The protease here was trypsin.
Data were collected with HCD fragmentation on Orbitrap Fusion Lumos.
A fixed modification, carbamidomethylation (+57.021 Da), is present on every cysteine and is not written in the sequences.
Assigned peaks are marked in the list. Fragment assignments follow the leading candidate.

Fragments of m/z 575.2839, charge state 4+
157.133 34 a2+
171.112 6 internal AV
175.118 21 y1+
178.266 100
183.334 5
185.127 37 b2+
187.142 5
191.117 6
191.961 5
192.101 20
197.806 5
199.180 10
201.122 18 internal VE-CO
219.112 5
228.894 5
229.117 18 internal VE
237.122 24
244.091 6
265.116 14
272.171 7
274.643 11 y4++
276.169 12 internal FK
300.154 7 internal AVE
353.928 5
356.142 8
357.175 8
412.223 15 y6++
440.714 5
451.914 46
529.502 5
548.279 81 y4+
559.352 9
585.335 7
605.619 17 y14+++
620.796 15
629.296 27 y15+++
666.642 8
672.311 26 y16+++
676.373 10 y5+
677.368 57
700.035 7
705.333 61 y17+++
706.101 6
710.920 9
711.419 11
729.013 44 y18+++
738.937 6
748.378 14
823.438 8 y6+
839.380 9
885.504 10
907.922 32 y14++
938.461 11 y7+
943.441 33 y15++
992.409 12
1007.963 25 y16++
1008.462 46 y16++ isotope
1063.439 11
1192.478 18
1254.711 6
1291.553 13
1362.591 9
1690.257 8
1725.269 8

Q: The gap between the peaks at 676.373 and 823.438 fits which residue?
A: gap=147.065; residue=phenylalanine (F); residue mass=147.068

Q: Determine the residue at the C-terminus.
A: Arginine (R).

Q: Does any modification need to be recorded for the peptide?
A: No modifications to list.

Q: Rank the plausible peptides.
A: IAVEAPMREEYADFKPFER
Match confidence: very strong